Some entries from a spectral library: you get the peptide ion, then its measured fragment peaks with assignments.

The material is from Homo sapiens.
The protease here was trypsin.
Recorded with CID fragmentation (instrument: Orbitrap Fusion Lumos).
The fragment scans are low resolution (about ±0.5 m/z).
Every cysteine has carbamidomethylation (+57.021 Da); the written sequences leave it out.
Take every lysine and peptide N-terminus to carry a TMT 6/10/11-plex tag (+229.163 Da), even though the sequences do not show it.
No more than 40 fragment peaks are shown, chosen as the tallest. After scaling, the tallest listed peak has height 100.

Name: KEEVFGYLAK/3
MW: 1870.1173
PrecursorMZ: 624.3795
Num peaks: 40
230.19 17
343.31 17
358.68 10 b_2++
376.32 33 y_1
423.26 46 b_3++
447.32 62 y_2
456.37 12
458.85 11
472.73 31 b_4++
532.46 17
546.43 45 b_5++
555.45 11
560.47 32 y_3
574.92 50 b_6++
578.40 37 y_8++
597.60 100
603.14 8
607.89 12
610.23 11
612.45 13
615.42 10
642.30 20
656.49 65 b_7++
670.41 36
693.46 14
713.02 51 b_8++
723.46 15 y_4
748.39 24 b_9++
780.50 30 y_5
792.51 13
801.54 8
857.32 62
858.35 32
859.10 26
872.52 7
905.58 31
927.58 18 y_6
1026.66 8 y_7
1089.81 8
1090.65 8
Assignment confidence: 0.99

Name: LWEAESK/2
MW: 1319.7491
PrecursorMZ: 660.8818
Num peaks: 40
230.16 44
315.26 21 a_1
343.29 55 b_1
376.32 25 y_1
463.40 54 y_2
485.34 5
501.40 9 a_2
505.39 6
529.38 39 b_2
562.39 11
563.41 6
582.19 5
592.45 24 y_3
615.65 14
616.39 9
630.53 20 a_3
643.15 6
645.57 8
648.91 13
649.54 8
651.98 29 precursor-H2O++
701.17 22
729.55 28 b_4
751.52 5
774.47 8 y_5-H2O
792.53 42 y_5
802.69 6
803.38 7
858.57 42 b_5
945.54 9 b_6
963.59 12
978.63 100 y_6
979.57 6 y_6 13C
1091.65 27
1145.63 6
1162.76 40
1163.72 44
1164.71 17
1165.68 22
1166.66 35
Assignment confidence: 0.95

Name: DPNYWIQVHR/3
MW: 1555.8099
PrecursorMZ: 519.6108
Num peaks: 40
159.14 16 Imm-W
175.18 6 y_1
187.17 5
261.45 5
312.22 19 y_2
326.80 13 y_5++
345.23 16 b_1
360.22 6 b_4++
411.28 36 y_3
419.81 20 y_6++
430.77 9
439.27 6
444.76 17
447.33 6
453.34 27 b_5++
469.80 7
487.62 5
498.70 7
501.40 8 y_7++
504.43 5
508.04 9
509.89 10 b_6++
511.01 6
513.88 25 precursor-H2O+++
539.39 89 y_4
540.36 6 y_4 13C
546.81 8
556.38 35 b_3
591.39 5
606.91 27 y_9++
623.52 5 b_8++
652.46 72 y_5
653.42 8 y_5 13C
691.90 21 b_9++
719.44 100 b_4
720.48 7 b_4 13C
838.54 17 y_6
889.54 5
905.52 38 b_5
1018.59 7 b_6
Assignment confidence: 0.99

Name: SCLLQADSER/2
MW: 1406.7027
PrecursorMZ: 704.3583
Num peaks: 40
230.23 5
317.29 3 b_1
391.25 57 y_3
477.31 9 b_2
506.32 3 y_4
560.47 7 y_5-NH3
562.42 7 a_3
572.39 8 b_3-H2O
577.37 6 y_5
590.44 30 b_3
658.98 7
663.65 3
671.70 3
672.50 94
674.37 4
675.52 6 a_4
680.43 3
683.47 8
686.51 10 b_4-NH3
687.52 4
688.38 4
689.48 14
695.57 23 precursor-H2O++
803.54 3 a_5
818.52 11 y_7
831.62 25 b_5
836.53 4
902.64 13 b_6
931.61 7 y_8
1017.68 100 b_7
1091.64 10 y_9
1104.64 7 b_8
1178.65 10
1215.69 4 b_9-H2O
1233.72 19 b_9
1249.68 18
1250.64 18
1251.70 10
1252.68 11
1253.70 11
Assignment confidence: 0.99